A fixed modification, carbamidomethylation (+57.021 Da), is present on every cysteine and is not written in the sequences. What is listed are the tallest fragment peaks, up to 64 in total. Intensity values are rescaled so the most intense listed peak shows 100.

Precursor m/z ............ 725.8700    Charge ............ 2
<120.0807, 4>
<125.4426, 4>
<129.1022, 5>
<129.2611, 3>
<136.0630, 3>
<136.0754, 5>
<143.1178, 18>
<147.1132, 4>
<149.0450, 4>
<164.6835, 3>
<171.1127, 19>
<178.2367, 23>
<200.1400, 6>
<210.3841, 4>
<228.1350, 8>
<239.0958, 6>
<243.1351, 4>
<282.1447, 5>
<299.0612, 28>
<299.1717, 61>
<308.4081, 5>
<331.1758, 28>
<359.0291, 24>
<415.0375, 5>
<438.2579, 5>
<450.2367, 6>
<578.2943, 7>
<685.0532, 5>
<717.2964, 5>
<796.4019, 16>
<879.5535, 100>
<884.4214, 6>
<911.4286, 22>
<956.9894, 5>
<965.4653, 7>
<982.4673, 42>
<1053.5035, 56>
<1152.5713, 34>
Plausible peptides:
1) AVQVAADAFQTW(ox)K: 75%
2) something unlisted: 25%
Observed mass: 1449.725 Da
Labelled peaks:
* 120.0807 = immonium F
* 129.1022 = y1-H2O
* 143.1178 = a2
* 147.1132 = y1
* 171.1127 = b2
* 200.1400 = int. VQ-CO
* 228.1350 = int. VQ
* 282.1447 = b3-NH3
* 299.1717 = b3
* 331.1758 = y2-H2O
* 450.2367 = y3
* 578.2943 = y4
* 796.4019 = y6
* 911.4286 = y7
* 982.4673 = y8
* 1053.5035 = y9
* 1152.5713 = y10

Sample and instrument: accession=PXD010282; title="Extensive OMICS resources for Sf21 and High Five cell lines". Organisms in this study: Spodoptera frugiperda and Trichoplusia ni. Experimental condition: strain: High Five; material: cells; extract: tryptic peptides, high pH reversed-phase prefractionated; method: MaxQuant Andromeda peak list, HCD FTMS. The peptides come from proteins digested with trypsin. Note that fragments of known charge are reported as if singly charged.